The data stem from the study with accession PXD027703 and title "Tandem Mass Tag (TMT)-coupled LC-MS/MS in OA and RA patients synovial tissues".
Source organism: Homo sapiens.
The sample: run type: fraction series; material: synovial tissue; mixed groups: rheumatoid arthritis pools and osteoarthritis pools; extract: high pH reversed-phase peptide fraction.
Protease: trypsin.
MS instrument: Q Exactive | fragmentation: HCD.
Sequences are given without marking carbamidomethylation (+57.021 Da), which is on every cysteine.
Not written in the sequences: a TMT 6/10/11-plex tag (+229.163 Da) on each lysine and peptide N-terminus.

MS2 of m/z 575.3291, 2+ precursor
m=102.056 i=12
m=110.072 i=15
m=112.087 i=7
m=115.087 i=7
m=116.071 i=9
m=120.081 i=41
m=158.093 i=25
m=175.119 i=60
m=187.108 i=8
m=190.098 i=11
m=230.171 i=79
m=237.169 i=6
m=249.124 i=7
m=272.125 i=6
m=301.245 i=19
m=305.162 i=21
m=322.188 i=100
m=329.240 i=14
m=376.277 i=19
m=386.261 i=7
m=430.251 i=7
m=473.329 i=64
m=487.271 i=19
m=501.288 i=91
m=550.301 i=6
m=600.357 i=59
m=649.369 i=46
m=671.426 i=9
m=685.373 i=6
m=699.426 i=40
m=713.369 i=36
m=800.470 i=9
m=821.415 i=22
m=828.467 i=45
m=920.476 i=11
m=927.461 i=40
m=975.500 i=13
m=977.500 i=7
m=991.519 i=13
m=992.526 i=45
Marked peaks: 175.119 is y1 +R | 322.188 is y2 +F | 550.301 is y4 +VE | 649.369 is y5 +V | 821.415 is y7 +GD | 329.240 is b1 +V | 386.261 is b2 +G | 501.288 is b3 +D | 600.357 is b4 +V | 699.426 is b5 +V | 828.467 is b6 +E | 158.093 is y1-NH3 | 305.162 is y2-NH3 | 301.245 is a1 | 671.426 is a5 | 800.470 is a6 | 272.125 is internal GDV | 102.056 is imm(E) | 112.087 is imm(R-NH3) | 120.081 is imm(F) | 230.171 is tag ion
Rank 1: VGDVVEFR
Est. probability: 99%
Mods: only the fixed ones | Theoretical neutral mass: 1148.6393 Da | Error: +3.8 ppm | Intensity explained: 68% | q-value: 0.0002 | Measured neutral mass: 1148.644 Da